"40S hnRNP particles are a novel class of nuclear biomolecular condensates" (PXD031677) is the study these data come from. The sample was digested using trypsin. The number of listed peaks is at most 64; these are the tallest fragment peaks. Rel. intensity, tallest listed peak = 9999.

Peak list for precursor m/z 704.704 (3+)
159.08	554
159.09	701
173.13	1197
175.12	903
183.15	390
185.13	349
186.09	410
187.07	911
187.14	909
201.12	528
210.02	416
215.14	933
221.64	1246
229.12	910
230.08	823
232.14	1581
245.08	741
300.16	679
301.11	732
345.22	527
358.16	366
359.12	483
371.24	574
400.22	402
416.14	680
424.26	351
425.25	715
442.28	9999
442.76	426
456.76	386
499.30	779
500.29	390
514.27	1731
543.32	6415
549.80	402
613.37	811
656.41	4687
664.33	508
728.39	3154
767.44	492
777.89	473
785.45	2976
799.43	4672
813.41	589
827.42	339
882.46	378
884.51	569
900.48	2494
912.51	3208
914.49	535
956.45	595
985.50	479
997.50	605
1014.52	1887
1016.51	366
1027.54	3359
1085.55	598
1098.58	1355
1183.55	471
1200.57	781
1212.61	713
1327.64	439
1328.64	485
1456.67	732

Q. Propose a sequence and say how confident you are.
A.
1. TLRELDALDANDELTPLGR - 0.99

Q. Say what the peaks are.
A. 159.08 = int. DA-CO | 175.12 = y1 | 185.13 = int. AL | 186.09 = int. AN | 187.07 = int. DA | 187.14 = a2 | 201.12 = int. LD-CO | 215.14 = b2 | 221.64 = y4 2+ | 229.12 = int. LD | 230.08 = int. ND | 232.14 = y2 | 245.08 = int. DE | 300.16 = int. LDA | 301.11 = int. DAN | 345.22 = y3 | 358.16 = int. ELD | 359.12 = int. NDE | 371.24 = b3 | 400.22 = b7 2+ | 416.14 = int. DAND | 424.26 = y4-H2O | 425.25 = y4-NH3 | 442.28 = y4 | 456.76 = b8 2+ | 500.29 = b4 | 514.27 = b9 2+ | 543.32 = y5 | 549.80 = b10 2+ | 613.37 = b5 | 656.41 = y6 | 664.33 = b12 2+ | 728.39 = b6 | 767.44 = y7-H2O | 785.45 = y7 | 799.43 = b7 | 882.46 = y8-H2O | 900.48 = y8 | 912.51 = b8 | 997.50 = y9-NH3 | 1014.52 = y9 | 1027.54 = b9 | 1085.55 = y10 | 1098.58 = b10 | 1183.55 = y11-NH3 | 1200.57 = y11 | 1212.61 = b11 | 1327.64 = b12 | 1328.64 = b12 M+1

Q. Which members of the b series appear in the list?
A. b2, b3, b4, b5, b6, b7, b8, b9, b10, b11 and b12.

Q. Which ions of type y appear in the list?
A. y1, y2, y3, y4, y5, y6, y7, y8, y9, y10 and y11.

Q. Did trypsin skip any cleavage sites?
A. Number missed: 1, directly after R3.